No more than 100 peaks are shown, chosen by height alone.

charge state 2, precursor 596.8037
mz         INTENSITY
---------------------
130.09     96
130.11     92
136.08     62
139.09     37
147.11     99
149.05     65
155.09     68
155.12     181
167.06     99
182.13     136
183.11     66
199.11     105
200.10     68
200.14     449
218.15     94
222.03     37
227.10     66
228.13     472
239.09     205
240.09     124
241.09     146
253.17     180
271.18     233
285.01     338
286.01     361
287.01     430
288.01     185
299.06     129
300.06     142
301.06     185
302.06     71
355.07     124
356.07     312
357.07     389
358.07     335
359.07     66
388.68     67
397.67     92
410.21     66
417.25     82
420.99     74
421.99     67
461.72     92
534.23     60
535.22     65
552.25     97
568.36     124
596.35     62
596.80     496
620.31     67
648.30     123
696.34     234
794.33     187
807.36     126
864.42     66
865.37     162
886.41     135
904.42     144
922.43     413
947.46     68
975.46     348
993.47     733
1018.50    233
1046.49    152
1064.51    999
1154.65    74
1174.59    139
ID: AKAPELQAQAK with a calcium ion in place of two protons (+37.947 Da); the site is not settled
Probability correct: 0.90
Neutral mass: 1191.593 Da
Explained peaks:
130.09,y1-NH3
147.11,y1
182.13,b2-H2O
183.11,b2-NH3
200.14,b2
218.15,y2
253.17,b3-H2O
271.18,b3
388.68,b7^2
417.25,y4
461.72,y8^2
535.22,b5
596.80,parent^2
620.31,a6
648.30,b6
807.36,y7-H2O
904.42,y8-H2O
922.43,y8
947.46,a9
975.46,b9
993.47,y9
1018.50,a10
1046.49,b10

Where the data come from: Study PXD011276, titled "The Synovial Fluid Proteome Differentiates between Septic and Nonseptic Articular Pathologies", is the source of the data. The sample was prepared from Equus caballus. Experimental condition: material: synovial fluid; health: healthy; collection: post mortem, abattoir; extract: ProteoMiner low-abundance protein enrichment, on-bead tryptic digest. Proteins were digested with trypsin. The data come from Q Exactive.